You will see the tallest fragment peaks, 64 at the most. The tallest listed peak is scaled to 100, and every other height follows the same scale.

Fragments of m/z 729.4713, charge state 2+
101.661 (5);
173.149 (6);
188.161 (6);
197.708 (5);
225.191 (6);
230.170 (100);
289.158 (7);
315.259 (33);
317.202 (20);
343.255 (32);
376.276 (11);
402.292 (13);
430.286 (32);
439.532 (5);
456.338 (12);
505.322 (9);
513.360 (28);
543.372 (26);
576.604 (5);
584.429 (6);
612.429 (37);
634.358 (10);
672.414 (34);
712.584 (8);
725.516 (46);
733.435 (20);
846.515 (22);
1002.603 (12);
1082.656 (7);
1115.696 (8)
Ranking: {"[TMT6plex]-LLGVIVEEK[TMT6plex]": "99%"}
PTMs: a TMT 6/10/11-plex tag on the N-terminus and a TMT 6/10/11-plex tag on K9
Monoisotopic mass: 1456.9271 Da
Intensity explained: 69%
Backbone bonds with an ion: 8 of 8
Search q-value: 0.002
Protein: Tyrosine-protein kinase CSK (CSK, P41240)
Protein's organism: Homo sapiens
Order not shown by the fragments: none
Ion assignments: 376.276 -> y1 | 505.322 -> y2 | 634.358 -> y3 | 733.435 -> y4 | 846.515 -> y5 | 1002.603 -> y7 | 1115.696 -> y8 | 343.255 -> b1 | 456.338 -> b2 | 513.360 -> b3 | 612.429 -> b4 | 725.516 -> b5 | 1082.656 -> b8 | 315.259 -> a1 | 584.429 -> a4 | 230.170 -> cleaved tag

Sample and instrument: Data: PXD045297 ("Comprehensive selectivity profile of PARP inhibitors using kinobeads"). Organism of origin: Homo sapiens. Kinobeads competition pull-down with PARP inhibitors (olaparib, talazoparib, niraparib) in a lysate mix of human cell lines and placenta, in a 9-point dose-response with TMT quantification. The aim is to find kinase off-targets of each inhibitor. Digestion of the proteins employed trypsin.